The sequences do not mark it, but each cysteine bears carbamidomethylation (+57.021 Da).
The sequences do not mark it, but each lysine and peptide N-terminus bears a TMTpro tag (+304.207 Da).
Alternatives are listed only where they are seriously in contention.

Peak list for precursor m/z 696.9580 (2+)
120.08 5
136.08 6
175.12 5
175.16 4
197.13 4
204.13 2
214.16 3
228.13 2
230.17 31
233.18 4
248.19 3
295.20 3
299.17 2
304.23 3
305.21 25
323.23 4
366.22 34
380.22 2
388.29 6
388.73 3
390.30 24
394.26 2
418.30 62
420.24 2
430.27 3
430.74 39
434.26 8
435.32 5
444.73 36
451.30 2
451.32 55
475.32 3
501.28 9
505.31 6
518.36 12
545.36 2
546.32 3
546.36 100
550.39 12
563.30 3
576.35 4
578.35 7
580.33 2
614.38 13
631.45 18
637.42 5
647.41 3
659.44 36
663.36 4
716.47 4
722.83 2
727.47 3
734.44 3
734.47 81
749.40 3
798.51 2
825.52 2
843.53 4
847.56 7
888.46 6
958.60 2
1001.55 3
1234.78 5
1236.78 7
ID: LQIPSVK (almost certain, 99%)
Modified residues: only the fixed ones | Elemental formula: C52[13C]14H115N11[15N]4O16 | Theoretical neutral mass: 1391.8997 Da | Share of listed intensity explained: 58% | Backbone bonds with an ion: 6 of 6 | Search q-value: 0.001 | Precursor neutral mass: 1391.901 Da | Order not fixed by the main ion series: none
Marked peaks:
120.08 5 ?
136.08 6 ?
175.12 5 ?
175.16 4 ?
197.13 4 ?
204.13 2 ?
214.16 3 ?
228.13 2 ?
230.17 31 ?
233.18 4 ?
248.19 3 ?
295.20 3 ?
299.17 2 ?
304.23 3 ?
305.21 25 tag ion
323.23 4 ?
366.22 34 ?
380.22 2 ?
388.29 6 ?
388.73 3 ?
390.30 24 a1
394.26 2 ?
418.30 62 b1
420.24 2 ?
430.27 3 ?
430.74 39 ?
434.26 8 ?
435.32 5 ?
444.73 36 ?
451.30 2 ?
451.32 55 y1
475.32 3 ?
501.28 9 ?
505.31 6 ?
518.36 12 a2
545.36 2 ?
546.32 3 ?
546.36 100 b2
550.39 12 y2
563.30 3 ?
576.35 4 ?
578.35 7 ?
580.33 2 ?
614.38 13 ?
631.45 18 a3
637.42 5 y3
647.41 3 ?
659.44 36 b3
663.36 4 ?
716.47 4 y4-H2O
722.83 2 ?
727.47 3 ?
734.44 3 ?
734.47 81 y4
749.40 3 ?
798.51 2 ?
825.52 2 ?
843.53 4 b5
847.56 7 y5
888.46 6 ?
958.60 2 y6-NH3
1001.55 3 ?
1234.78 5 ?
1236.78 7 ?

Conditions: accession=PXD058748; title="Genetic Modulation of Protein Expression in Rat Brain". Sample organism: Rattus norvegicus. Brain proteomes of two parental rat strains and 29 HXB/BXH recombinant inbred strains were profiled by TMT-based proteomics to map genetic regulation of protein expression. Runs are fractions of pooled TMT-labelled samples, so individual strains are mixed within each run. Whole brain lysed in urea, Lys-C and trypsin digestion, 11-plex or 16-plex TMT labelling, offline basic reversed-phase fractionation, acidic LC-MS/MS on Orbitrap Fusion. The sample: material: whole brain. Peptides were generated by digestion with trypsin. These are HCD spectra acquired on Orbitrap Fusion.